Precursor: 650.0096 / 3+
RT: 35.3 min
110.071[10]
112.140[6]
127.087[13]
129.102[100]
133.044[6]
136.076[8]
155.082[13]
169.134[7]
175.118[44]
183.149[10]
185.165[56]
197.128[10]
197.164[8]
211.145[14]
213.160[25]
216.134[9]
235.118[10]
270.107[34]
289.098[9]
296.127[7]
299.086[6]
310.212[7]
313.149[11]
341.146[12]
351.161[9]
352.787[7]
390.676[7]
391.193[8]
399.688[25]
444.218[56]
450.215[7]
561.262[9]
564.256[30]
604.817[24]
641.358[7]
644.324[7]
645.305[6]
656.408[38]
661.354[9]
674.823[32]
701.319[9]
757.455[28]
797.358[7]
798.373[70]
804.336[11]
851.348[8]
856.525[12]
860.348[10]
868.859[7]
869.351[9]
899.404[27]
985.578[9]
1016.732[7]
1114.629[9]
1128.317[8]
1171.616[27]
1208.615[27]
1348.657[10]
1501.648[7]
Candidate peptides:
- GPDAASKLPLVTPHTQC[+57.0215]R - high
Formula: C83H138N26O26S; Theoretical neutral mass: 1946.9996 Da; Mass error: +3.8 ppm; Explained intensity: 39%; Protein's organism: Homo sapiens; Stretches of unproven order: G1-P2, A5-K7, P9-V11, T15-C17
Peak identities:
m/z 110.071: H immonium
m/z 127.087: a_2
m/z 133.044: C(cam) immonium
m/z 155.082: b_2
m/z 175.118: y_1
m/z 270.107: b_3
m/z 310.212: int PLV
m/z 313.149: a_4
m/z 341.146: b_4
m/z 351.161: y_5^2+
m/z 390.676: y_6-H2O^2+
m/z 399.688: y_6^2+
m/z 450.215: y_7^2+
m/z 564.256: y_4
m/z 604.817: y_10^2+
m/z 644.324: precursor-NH3^3+
m/z 661.354: y_11^2+
m/z 701.319: y_5
m/z 798.373: y_6
m/z 899.404: y_7
m/z 1208.615: y_10

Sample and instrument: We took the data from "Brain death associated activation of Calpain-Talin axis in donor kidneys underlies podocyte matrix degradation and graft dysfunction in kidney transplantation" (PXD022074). Species of origin: Homo sapiens. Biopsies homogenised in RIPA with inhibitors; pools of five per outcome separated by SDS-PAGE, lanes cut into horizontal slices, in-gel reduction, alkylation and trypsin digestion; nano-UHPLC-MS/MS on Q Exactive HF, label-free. Conditions of this sample: run type: fraction series; material: kidney cortex biopsy, pooled; fraction: gel slice 13. Enzyme used for proteolysis: trypsin. Instrument of acquisition: Q Exactive HF.